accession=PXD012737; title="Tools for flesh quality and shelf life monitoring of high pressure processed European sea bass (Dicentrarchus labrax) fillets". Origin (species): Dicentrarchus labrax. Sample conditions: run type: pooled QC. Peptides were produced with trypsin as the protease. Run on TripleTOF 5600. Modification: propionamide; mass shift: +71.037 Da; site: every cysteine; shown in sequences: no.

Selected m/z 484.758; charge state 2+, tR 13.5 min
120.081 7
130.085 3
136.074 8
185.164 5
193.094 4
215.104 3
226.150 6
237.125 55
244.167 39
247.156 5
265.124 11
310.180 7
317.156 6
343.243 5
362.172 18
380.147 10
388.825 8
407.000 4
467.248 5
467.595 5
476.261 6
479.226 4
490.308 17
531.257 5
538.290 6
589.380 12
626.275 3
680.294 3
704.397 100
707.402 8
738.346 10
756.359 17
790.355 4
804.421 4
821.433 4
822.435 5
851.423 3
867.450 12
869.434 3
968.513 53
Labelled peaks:
y_2 +PK 244.17
y_4 +FV 490.31
y_5 +V 589.38
y_6 +D 704.40
y_7 +Y 867.45
b_3 +TYD 380.15
b_5 +VF 626.28
y_1-NH3 130.09
a_2 237.13
precursor 968.51
DV internal 215.10
DVF internal 362.17
imm. F 120.08
imm. Y 136.07
Candidate peptides:
  TYDVFVPK (0.99)
Theoretical neutral mass: 967.5015 Da | Bond coverage: 6 of 7 | From protein: Thyroxine-binding globulin (LOC127375470, A0A8P4KNY5) | Location: 303-310 | Organism: Dicentrarchus labrax | Order not shown by the fragments: P7-K8